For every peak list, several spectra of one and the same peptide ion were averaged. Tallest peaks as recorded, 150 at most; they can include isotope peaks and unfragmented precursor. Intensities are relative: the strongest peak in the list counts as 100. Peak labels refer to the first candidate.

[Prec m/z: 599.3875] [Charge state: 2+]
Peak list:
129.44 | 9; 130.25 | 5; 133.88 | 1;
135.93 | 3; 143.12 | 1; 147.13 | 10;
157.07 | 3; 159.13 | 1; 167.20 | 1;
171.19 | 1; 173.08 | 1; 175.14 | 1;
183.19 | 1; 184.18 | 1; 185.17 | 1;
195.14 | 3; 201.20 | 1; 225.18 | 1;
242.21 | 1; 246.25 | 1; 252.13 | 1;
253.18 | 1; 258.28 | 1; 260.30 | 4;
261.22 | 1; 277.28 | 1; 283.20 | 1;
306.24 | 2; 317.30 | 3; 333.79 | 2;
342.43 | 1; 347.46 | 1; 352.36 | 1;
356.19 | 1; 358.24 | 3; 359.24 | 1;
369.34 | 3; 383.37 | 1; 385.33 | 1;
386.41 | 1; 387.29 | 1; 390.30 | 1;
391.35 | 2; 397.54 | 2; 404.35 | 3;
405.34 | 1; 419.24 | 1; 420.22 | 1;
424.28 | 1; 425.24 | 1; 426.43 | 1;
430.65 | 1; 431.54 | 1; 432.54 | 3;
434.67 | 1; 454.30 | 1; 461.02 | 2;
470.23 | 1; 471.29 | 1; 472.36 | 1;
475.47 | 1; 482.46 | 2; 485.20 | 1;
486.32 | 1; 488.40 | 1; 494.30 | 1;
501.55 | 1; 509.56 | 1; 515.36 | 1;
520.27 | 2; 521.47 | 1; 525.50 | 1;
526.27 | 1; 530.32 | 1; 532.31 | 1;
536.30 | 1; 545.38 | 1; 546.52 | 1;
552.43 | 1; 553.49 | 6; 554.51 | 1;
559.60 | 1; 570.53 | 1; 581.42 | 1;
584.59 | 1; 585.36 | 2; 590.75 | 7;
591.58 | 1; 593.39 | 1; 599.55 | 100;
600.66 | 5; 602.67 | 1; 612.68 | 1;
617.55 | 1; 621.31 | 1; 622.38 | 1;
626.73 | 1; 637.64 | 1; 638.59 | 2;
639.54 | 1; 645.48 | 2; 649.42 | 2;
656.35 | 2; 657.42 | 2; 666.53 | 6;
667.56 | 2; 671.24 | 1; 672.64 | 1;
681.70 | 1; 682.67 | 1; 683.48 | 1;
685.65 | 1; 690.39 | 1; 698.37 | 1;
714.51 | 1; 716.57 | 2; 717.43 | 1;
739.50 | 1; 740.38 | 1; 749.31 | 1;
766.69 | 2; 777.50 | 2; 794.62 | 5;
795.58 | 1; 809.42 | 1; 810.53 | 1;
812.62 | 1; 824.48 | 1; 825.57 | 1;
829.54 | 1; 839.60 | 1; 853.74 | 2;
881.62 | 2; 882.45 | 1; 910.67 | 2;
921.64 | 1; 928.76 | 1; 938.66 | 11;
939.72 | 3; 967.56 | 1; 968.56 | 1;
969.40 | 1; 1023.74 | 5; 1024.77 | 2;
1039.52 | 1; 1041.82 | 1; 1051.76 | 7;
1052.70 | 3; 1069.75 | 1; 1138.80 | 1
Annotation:
147.13	y1 +K
260.30	y2 +L
317.30	y3 +G
404.35	y4 +S
532.31	y5 +Q
645.48	y6 +L
716.57	y7 +A
829.54	y8 +L
928.76	y9 +V
1041.82	y10 +I
369.34	b3 +RIV
482.46	b4 +L
553.49	b5 +A
666.53	b6 +L
794.62	b7 +Q
881.62	b8 +S
938.66	b9 +G
1051.76	b10 +L
515.36	y5-NH3
812.62	y8-NH3
252.13	b2-H2O
253.18	b2-NH3
352.36	b3-NH3
921.64	b9-NH3
590.75	p-H2O²⁺
405.34	y4 iso1
554.51	b5 iso1
667.56	b6 iso1
717.43	y7 iso1
795.58	b7 iso1
882.45	b8 iso1
939.72	b9 iso1
1052.70	b10 iso1
First choice: RIVLALQSGLK, very high, 99%
Modifications: none | Elemental formula: C54H100N16O14 | Theoretical neutral mass: 1196.7605 Da | Share of listed intensity explained: 27% | Cleavages seen: 10 of 10 | Stretches of unproven order: none

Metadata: Sample organism: Zea mays. Fragmentation was done with HCD. The fragment scans are low resolution (about ±0.5 m/z).